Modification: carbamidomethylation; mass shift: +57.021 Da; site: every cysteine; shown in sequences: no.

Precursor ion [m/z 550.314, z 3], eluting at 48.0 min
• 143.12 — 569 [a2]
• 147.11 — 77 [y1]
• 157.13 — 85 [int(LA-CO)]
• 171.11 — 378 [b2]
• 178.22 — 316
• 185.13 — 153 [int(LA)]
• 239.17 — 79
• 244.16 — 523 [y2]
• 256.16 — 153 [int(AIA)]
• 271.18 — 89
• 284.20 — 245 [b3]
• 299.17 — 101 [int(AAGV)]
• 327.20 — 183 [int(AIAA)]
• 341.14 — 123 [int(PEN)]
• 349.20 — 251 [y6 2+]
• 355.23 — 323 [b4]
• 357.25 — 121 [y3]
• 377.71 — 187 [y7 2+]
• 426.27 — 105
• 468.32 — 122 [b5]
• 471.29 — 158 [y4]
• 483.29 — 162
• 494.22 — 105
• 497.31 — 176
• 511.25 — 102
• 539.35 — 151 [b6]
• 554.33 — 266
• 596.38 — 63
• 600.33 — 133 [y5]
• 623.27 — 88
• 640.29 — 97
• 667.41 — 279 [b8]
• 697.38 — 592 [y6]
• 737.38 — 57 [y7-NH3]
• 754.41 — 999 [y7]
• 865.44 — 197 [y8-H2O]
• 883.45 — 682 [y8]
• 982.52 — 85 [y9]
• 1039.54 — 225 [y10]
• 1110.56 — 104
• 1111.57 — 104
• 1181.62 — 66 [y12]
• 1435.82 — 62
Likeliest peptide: AVLAIAAGVEGPENLPK
Probability correct: 99%
Modified residues: none
Chemical formula: C74H125N19O23
Protein: Fatty acid synthase (MSMEI_4637, I7GCU8)
Residues whose order the peaks leave open: A1-V2

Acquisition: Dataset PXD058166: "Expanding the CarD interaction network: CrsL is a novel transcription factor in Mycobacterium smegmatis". Sample source (organism): Mycolicibacterium smegmatis. Anti-FLAG M2 resin immunoprecipitation from lysates, elution with 3x FLAG peptide, tryptic digestion; nanoLC on Acclaim PepMap100 50 cm column coupled to Orbitrap Fusion Lumos, label-free. Sample details: material: cells; genotype: ApeB-FLAG; treatment: anhydrotetracycline induction; dose: 10 ng/mL anhydrotetracycline; time: exponential phase (6 h); medium: Middlebrook 7H9 with 0.2% glycerol and 0.05% Tween 80; extract: anti-FLAG immunoprecipitation eluate. The proteins were cleaved with trypsin. The instrument in this experiment was Orbitrap Fusion Lumos; ions were fragmented by HCD.